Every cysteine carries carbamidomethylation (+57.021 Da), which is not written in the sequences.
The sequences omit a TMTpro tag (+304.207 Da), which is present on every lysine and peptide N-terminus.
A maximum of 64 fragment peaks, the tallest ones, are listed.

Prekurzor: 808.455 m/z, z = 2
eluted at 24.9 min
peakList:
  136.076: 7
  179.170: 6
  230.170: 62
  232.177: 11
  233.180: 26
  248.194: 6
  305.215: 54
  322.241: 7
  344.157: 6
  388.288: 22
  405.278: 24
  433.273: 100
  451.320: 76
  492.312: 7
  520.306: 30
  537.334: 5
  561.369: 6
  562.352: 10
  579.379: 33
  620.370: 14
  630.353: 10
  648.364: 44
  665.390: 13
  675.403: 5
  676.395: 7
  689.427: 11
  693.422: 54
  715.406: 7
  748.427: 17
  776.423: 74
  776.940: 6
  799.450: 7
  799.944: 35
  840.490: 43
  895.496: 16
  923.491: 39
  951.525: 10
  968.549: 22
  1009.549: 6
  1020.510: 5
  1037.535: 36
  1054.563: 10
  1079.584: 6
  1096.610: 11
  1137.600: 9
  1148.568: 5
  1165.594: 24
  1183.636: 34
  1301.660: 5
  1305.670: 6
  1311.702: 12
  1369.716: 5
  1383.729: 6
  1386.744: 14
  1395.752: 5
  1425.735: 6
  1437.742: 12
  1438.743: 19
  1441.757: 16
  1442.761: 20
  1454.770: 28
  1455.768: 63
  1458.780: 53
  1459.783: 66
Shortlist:
#1 QSQQFNQK, 99%
Modifications: only the fixed ones; Matched intensity: 61%; Bonds covered: 7 of 7; Protein: THO complex subunit 2 (THOC2, Q8NI27)
Ions assigned: {"305.215": "tag ion", "344.157": "int SQQ", "405.278": "a1", "433.273": "b1", "451.320": "y1", "492.312": "a2", "520.306": "b2", "561.369": "y2-H2O", "562.352": "y2-NH3", "579.379": "y2", "620.370": "a3", "630.353": "b3-H2O", "648.364": "b3", "676.395": "y3-NH3", "693.422": "y3", "748.427": "a4", "776.423": "b4", "799.450": "precursor-H2O 2+", "799.944": "precursor-NH3 2+", "840.490": "y4", "895.496": "a5", "923.491": "b5", "951.525": "y5-NH3", "968.549": "y5", "1020.510": "b6-NH3", "1037.535": "b6", "1079.584": "y6-NH3", "1096.610": "y6", "1137.600": "a7", "1148.568": "b7-NH3", "1165.594": "b7", "1183.636": "y7"}

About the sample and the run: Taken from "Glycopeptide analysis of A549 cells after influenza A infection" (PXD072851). Recorded for this sample: organism: Homo sapiens; influenza A virus; strain: A549; material: cells; fraction: F14. enzyme=trypsin. Fragmented by HCD.